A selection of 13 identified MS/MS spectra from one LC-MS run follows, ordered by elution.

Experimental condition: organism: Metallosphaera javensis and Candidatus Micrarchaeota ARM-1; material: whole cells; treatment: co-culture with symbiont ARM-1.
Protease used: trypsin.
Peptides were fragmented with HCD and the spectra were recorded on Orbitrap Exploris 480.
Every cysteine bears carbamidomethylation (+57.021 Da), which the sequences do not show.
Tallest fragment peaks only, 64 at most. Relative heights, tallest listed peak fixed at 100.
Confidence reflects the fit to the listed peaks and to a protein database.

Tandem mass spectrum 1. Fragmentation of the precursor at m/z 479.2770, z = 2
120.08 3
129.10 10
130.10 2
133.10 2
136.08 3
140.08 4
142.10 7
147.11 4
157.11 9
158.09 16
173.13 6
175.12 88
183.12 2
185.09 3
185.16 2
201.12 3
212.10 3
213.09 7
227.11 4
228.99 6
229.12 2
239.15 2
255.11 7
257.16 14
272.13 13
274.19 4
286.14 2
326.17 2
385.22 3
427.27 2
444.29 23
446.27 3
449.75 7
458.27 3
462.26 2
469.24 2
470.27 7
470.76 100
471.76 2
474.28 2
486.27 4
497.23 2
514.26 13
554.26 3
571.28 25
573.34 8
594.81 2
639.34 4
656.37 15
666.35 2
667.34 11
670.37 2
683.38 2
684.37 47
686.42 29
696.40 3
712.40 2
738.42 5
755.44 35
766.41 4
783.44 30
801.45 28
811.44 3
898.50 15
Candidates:
- RDLEGLVR (99%)
Modified residues: none
Theoretical neutral mass: 956.5403 Da
Share of listed intensity explained: 81%
Bond coverage: 7 of 7
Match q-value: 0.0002
Annotation: 470.76 = p-NH3++, 175.12 = y1, 684.37 = b6, 755.44 = a7, 783.44 = b7, 686.42 = y6, 801.45 = y7, 571.28 = b5, 444.29 = y4, 158.09 = y1-NH3, 656.37 = a6, 257.16 = y2-NH3, 514.26 = b4, 272.13 = b2, 667.34 = b6-NH3, 157.11 = y1-H2O, 573.34 = y5, 470.27 = p-H2O++, 255.11 = b2-NH3, 766.41 = b7-NH3, 486.27 = a4, 274.19 = y2, 554.26 = b5-NH3, 201.12 = int(DL-CO), 385.22 = b3, 666.35 = b6-H2O, 497.23 = b4-NH3, 286.14 = b5++, 427.27 = y4-NH3, 229.12 = int(DL)

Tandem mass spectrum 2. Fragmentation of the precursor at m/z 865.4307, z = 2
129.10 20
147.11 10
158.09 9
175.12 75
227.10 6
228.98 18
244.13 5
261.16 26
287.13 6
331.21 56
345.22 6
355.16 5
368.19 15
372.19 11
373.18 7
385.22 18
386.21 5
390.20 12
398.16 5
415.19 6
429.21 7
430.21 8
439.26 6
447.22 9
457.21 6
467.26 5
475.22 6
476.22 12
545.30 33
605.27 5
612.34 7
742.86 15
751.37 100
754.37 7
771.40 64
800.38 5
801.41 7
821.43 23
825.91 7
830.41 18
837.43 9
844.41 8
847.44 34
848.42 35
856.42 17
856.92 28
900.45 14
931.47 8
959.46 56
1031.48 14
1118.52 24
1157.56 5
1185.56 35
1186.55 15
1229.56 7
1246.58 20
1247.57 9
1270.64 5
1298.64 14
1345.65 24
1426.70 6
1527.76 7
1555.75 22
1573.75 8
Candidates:
- LDRVQSMEPEIQER (99%)
Modified residues: none
Theoretical neutral mass: 1728.8465 Da
Share of listed intensity explained: 62%
Bond coverage: 11 of 13
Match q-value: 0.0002
Annotation: 751.37 = y12++, 175.12 = y1, 771.40 = y6, 959.46 = b8, 1185.56 = b10, 545.30 = y4, 856.92 = p-NH3++, 1118.52 = y9, 1345.65 = y11, 1555.75 = b13, 1246.58 = y10, 385.22 = b3, 830.41 = b7, 856.42 = p-H2O++, 368.19 = b3-NH3, 742.86 = y12-NH3++, 900.45 = y7, 1031.48 = y8, 1298.64 = b11, 158.09 = y1-NH3, 931.47 = a8, 1229.56 = y10-NH3, 754.37 = y6-NH3, 612.34 = b5, 227.10 = int(EP), 1426.70 = b12, 415.19 = y3-NH3, 287.13 = y2-NH3, 1157.56 = a10, 800.38 = y13-NH3++, 467.26 = b4-NH3

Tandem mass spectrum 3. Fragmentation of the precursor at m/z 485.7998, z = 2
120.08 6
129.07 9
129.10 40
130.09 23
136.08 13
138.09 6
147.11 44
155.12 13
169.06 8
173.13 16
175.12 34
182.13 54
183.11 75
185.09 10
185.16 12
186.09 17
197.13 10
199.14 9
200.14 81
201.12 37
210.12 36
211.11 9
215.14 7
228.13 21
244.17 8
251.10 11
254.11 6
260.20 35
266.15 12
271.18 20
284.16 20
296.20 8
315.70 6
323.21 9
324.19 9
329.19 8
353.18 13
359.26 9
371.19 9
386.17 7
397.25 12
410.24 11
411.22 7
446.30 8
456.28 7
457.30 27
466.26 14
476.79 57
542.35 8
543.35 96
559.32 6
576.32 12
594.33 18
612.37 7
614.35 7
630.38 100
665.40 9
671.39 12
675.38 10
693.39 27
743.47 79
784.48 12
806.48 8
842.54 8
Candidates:
- QVISPSVLK (99%)
Modified residues: none
Theoretical neutral mass: 969.5859 Da
Share of listed intensity explained: 71%
Bond coverage: 8 of 8
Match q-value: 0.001
Annotation: 630.38 = y6, 543.35 = y5, 200.14 = a2, 743.47 = y7, 183.11 = int(IS-H2O), 476.79 = p-H2O++, 147.11 = y1, 129.10 = y1-H2O, 201.12 = int(IS), 210.12 = b2-H2O, 260.20 = y2, 693.39 = b7-H2O, 130.09 = y1-NH3, 228.13 = b2, 284.16 = int(PSV), 594.33 = b6-H2O, 173.13 = int(IS-CO), 266.15 = int(PSV-H2O), 397.25 = int(VISP), 410.24 = b4-H2O, 185.09 = int(SP), 359.26 = y3, 371.19 = int(SPSV), 323.21 = b3-H2O, 211.11 = b2-NH3, 324.19 = b3-NH3, 806.48 = b8-H2O, 446.30 = y4, 842.54 = y8, 411.22 = b4-NH3, 215.14 = y4-NH3++, 612.37 = y6-H2O, 315.70 = y6++

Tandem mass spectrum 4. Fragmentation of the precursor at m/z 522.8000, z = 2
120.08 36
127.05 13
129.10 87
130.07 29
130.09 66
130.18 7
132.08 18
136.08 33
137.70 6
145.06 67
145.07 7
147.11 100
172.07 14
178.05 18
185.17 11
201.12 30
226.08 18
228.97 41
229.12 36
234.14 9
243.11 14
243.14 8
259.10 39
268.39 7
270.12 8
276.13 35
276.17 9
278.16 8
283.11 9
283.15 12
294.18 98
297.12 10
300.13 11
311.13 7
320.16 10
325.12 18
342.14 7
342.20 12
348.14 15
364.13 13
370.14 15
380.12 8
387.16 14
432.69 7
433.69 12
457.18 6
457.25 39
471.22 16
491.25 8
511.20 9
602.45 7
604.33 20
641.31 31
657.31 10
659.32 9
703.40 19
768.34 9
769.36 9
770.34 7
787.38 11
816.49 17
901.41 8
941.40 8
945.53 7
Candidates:
- VELVLEQSK (99%)
Modified residues: none
Theoretical neutral mass: 1043.5863 Da
Share of listed intensity explained: 31%
Bond coverage: 7 of 8
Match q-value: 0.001
Annotation: 147.11 = y1, 129.10 = y1-H2O, 130.09 = y1-NH3, 229.12 = b2, 201.12 = a2, 604.33 = y5, 703.40 = y6, 816.49 = y7, 342.20 = b3, 234.14 = y2, 491.25 = y4, 945.53 = y8

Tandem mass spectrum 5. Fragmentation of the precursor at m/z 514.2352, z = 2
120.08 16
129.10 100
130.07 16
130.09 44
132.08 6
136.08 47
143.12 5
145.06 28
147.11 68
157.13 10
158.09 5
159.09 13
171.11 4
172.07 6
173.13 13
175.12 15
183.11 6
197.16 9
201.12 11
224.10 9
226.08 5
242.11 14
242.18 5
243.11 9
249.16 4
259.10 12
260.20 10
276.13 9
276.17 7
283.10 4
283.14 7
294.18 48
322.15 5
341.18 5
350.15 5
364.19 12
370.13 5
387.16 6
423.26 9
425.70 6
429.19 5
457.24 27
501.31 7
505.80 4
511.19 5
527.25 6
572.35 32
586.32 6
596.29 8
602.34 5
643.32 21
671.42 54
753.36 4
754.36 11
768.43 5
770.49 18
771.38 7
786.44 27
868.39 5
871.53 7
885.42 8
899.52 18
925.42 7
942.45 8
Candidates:
- M[+15.9949]DYWIQR (85%)
Modified residues: oxidation on M1
Theoretical neutral mass: 1026.4593 Da
Share of listed intensity explained: 9%
Bond coverage: 2 of 6
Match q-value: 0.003
Annotation: 136.08 = immonium Y, 175.12 = y1, 159.09 = immonium W, 602.34 = y4, 158.09 = y1-NH3
Likely co-fragmented peptide: KLSLYYLK, charge 2, m/z 514.31; its peaks: 147.11 = y1, 242.18 = b2, 260.20 = y2, 423.26 = y3, 586.32 = y4, 768.43 = b6, 786.44 = y6, 899.52 = y7

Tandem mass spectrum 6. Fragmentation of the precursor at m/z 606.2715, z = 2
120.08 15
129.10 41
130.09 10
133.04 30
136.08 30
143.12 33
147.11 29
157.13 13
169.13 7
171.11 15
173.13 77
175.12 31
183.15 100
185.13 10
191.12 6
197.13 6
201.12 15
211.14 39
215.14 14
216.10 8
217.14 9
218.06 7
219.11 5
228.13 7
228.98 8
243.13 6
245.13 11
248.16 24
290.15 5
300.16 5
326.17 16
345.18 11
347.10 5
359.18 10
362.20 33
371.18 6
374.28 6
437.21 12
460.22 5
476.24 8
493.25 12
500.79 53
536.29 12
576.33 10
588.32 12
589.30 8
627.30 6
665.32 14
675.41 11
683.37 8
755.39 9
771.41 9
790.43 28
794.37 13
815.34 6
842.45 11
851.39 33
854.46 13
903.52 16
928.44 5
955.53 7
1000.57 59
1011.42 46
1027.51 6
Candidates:
- SICGEEVFDR (99%)
Modified residues: only the fixed ones
Theoretical neutral mass: 1210.5288 Da
Share of listed intensity explained: 27%
Bond coverage: 8 of 9
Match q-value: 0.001
Annotation: 173.13 = a2, 1011.42 = y8, 851.39 = y7, 175.12 = y1, 133.04 = immonium C(cam), 120.08 = immonium F, 201.12 = b2, 665.32 = y5, 794.37 = y6, 437.21 = y3, 536.29 = y4, 347.10 = int(CGE), 290.15 = y2

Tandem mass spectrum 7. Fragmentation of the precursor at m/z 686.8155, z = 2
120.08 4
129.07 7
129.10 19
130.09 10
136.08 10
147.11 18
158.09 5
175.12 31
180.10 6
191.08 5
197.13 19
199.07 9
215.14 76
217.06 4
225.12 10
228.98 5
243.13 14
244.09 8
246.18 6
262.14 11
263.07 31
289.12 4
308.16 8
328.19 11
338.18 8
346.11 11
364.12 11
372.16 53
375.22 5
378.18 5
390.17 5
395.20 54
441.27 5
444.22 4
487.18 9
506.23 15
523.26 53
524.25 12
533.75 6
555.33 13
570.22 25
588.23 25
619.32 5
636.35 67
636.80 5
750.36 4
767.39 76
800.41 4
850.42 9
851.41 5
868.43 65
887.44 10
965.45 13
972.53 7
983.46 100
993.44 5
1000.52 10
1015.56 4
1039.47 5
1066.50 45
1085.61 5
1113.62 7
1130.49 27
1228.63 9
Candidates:
- EIM[+15.9949]DTMLQGYR (99%)
Modified residues: oxidation on M3
Theoretical neutral mass: 1371.6163 Da
Share of listed intensity explained: 74%
Bond coverage: 9 of 10
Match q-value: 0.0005
Annotation: 983.46 = y8, 767.39 = y6, 215.14 = a2, 636.35 = y5, 868.43 = y7, 395.20 = y3, 372.16 = b3-H2O, 523.26 = y4, 1066.50 = y9-CH4SO, 175.12 = y1, 263.07 = int(M[+15.9949]D), 1130.49 = y9, 588.23 = b5-H2O, 506.23 = y4-NH3, 243.13 = b2, 965.45 = y8-H2O, 364.12 = int(M[+15.9949]DT), 346.11 = int(M[+15.9949]DT-H2O), 136.08 = immonium Y, 225.12 = b2-H2O, 487.18 = b4-H2O, 850.42 = y7-H2O, 338.18 = y2, 158.09 = y1-NH3, 619.32 = y5-NH3, 390.17 = b3, 851.41 = y7-NH3, 378.18 = y3-NH3, 750.36 = y6-NH3

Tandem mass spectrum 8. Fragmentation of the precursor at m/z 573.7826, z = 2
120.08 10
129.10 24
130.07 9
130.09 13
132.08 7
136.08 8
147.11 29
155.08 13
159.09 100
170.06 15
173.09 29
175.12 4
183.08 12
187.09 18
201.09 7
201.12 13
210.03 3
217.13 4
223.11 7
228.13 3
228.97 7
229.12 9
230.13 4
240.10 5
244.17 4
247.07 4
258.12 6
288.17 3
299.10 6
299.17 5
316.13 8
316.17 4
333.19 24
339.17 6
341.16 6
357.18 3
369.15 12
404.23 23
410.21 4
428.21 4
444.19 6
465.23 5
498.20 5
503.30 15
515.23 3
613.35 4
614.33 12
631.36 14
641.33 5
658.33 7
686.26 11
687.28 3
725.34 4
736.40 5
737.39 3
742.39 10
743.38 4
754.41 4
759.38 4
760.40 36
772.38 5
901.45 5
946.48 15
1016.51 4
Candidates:
- EAWEQVAWK (99%)
Modified residues: none
Theoretical neutral mass: 1145.5506 Da
Share of listed intensity explained: 65%
Bond coverage: 7 of 8
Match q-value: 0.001
Annotation: 159.09 = immonium W, 760.40 = y6, 173.09 = a2, 147.11 = y1, 129.10 = y1-H2O, 333.19 = y2, 404.23 = y3, 503.30 = y4, 946.48 = y7, 631.36 = y5, 130.09 = y1-NH3, 614.33 = y5-NH3, 369.15 = b3-H2O, 183.08 = b2-H2O, 742.39 = y6-H2O, 316.13 = int(WE), 201.09 = b2, 339.17 = int(EQV-H2O), 444.19 = int(WEQ), 465.23 = y7-NH3++, 498.20 = b4-H2O, 299.17 = int(QVA), 743.38 = y6-NH3, 428.21 = int(EQVA), 316.17 = y2-NH3, 357.18 = int(EQV), 515.23 = int(AWEQ), 228.13 = int(QV)

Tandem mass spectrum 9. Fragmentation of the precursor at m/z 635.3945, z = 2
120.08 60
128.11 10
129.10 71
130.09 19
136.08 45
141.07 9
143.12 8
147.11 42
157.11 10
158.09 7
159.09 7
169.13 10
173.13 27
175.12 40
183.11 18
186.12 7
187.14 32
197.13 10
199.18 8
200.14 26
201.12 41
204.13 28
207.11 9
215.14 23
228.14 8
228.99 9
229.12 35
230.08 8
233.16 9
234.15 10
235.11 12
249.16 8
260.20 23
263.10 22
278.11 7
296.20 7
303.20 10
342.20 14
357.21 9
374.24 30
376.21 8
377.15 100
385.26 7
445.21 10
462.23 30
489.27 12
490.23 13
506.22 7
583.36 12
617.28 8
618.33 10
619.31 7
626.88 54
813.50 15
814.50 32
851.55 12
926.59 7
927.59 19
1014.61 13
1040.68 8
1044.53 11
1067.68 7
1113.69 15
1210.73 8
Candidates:
- RVALLIGQMLR (90%)
Modified residues: none
Theoretical neutral mass: 1268.7751 Da
Share of listed intensity explained: 12%
Bond coverage: 4 of 10
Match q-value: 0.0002
Annotation: 626.88 = p-NH3++, 175.12 = y1, 1113.69 = y10, 1014.61 = y9, 851.55 = b8, 157.11 = y1-H2O, 158.09 = y1-NH3

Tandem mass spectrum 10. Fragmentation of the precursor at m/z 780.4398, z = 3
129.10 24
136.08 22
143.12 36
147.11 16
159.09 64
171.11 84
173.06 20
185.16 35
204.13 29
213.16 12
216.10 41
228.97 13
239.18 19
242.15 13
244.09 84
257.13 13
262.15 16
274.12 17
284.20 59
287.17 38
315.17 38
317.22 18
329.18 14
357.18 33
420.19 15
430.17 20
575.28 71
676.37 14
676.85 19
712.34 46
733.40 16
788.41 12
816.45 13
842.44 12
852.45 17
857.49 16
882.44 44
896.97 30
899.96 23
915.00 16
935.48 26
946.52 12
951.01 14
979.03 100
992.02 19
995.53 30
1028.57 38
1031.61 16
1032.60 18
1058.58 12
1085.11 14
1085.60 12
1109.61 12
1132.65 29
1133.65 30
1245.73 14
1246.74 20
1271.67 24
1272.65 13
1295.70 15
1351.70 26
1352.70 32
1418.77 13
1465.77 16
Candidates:
- VALVGADVYRPAALEQLQQIGK (90%)
Modified residues: none
Theoretical neutral mass: 2338.3009 Da
Share of listed intensity explained: 35%
Bond coverage: 9 of 21
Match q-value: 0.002
Annotation: 979.03 = y18++, 171.11 = b2, 244.09 = int(GAD), 284.20 = b3, 1028.57 = y19++, 287.17 = y5++, 143.12 = a2, 204.13 = y2, 129.10 = y1-H2O, 136.08 = immonium Y, 317.22 = y3, 915.00 = y16++, 147.11 = y1, 857.49 = y15++, 1085.11 = y20++

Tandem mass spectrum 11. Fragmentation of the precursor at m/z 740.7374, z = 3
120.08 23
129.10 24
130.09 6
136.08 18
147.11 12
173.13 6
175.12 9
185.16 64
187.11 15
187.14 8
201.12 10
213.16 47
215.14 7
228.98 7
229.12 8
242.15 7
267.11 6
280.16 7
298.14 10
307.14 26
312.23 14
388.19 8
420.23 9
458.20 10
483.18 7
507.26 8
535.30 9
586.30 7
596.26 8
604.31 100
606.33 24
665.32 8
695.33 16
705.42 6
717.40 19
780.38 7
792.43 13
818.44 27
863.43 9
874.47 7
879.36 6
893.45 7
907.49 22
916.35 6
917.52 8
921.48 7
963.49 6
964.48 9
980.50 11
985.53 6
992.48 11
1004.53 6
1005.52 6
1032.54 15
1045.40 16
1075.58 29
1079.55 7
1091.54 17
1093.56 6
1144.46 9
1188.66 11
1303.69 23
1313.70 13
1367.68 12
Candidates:
- LVVLTDHEPAIDVTLPSLCK (99%)
Modified residues: only the fixed ones
Theoretical neutral mass: 2219.1872 Da
Share of listed intensity explained: 60%
Bond coverage: 13 of 19
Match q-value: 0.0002
Annotation: 604.31 = y5, 185.16 = a2, 213.16 = b2, 1075.58 = b10, 818.44 = y7, 307.14 = y2, 129.10 = y1-H2O, 1303.69 = b12, 907.49 = b8, 717.40 = y6, 1032.54 = y9, 312.23 = b3, 1313.70 = y12, 147.11 = y1, 1188.66 = b11, 201.12 = int(VT), 458.20 = int(PSLC), 420.23 = y3, 187.14 = int(LT-CO), 229.12 = int(ID), 507.26 = y4, 917.52 = y8, 483.18 = int(TDHE), 215.14 = int(LT), 586.30 = y5-H2O, 173.13 = int(VT-CO), 130.09 = y1-NH3

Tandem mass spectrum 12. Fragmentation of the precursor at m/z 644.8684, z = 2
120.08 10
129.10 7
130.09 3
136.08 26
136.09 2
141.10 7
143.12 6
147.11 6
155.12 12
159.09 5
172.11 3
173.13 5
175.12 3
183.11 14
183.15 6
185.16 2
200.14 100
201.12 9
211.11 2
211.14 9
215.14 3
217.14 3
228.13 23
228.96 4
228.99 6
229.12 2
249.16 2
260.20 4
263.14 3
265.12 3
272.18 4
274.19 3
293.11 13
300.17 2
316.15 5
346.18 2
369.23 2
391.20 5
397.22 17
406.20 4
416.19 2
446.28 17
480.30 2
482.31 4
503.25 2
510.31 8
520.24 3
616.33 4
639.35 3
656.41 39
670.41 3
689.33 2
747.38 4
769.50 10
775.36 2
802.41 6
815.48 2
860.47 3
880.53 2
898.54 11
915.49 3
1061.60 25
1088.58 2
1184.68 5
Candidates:
- NIYEIPIWIK (99%)
Modified residues: none
Theoretical neutral mass: 1287.7227 Da
Share of listed intensity explained: 69%
Bond coverage: 7 of 9
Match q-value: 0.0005
Annotation: 200.14 = a2, 656.41 = y5, 136.08 = immonium Y, 1061.60 = y8, 228.13 = b2, 446.28 = y3, 397.22 = int(PIW), 293.11 = int(YE), 898.54 = y7, 769.50 = y6, 211.14 = int(IP), 510.31 = int(IPIW), 129.10 = y1-H2O, 183.15 = int(IP-CO), 147.11 = y1, 391.20 = b3, 159.09 = immonium W, 272.18 = int(IW-CO), 260.20 = y2, 406.20 = int(IYE), 265.12 = int(YE-CO), 520.24 = b4, 130.09 = y1-NH3, 503.25 = int(YEIP), 880.53 = y7-H2O, 211.11 = b2-NH3, 300.17 = int(IW)

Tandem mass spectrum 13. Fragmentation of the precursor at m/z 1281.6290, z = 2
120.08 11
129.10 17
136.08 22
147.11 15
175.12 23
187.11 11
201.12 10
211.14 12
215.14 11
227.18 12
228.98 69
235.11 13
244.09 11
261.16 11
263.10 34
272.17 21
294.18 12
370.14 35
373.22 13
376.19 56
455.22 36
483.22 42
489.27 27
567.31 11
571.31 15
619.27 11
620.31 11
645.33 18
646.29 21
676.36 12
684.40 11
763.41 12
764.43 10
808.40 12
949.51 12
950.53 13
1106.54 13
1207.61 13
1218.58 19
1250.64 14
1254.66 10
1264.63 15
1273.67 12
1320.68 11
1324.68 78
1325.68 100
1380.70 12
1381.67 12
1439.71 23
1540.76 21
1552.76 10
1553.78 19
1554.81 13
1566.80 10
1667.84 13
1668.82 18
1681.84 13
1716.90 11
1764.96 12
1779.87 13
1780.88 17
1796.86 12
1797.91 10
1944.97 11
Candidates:
- DFLLMFQDLDPMFSVSGFVTPR (99%)
Modified residues: none
Theoretical neutral mass: 2561.2335 Da
Share of listed intensity explained: 38%
Bond coverage: 13 of 21
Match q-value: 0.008
Annotation: 1325.68 = y12 M+1, 1324.68 = y12, 376.19 = b3, 263.10 = b2, 489.27 = b4, 175.12 = y1, 1439.71 = y13, 272.17 = y2, 235.11 = a2, 373.22 = y3, 1667.84 = y15, 1106.54 = b9-NH3, 949.51 = y9, 763.41 = y7, 620.31 = b5, 120.08 = immonium F, 1552.76 = y14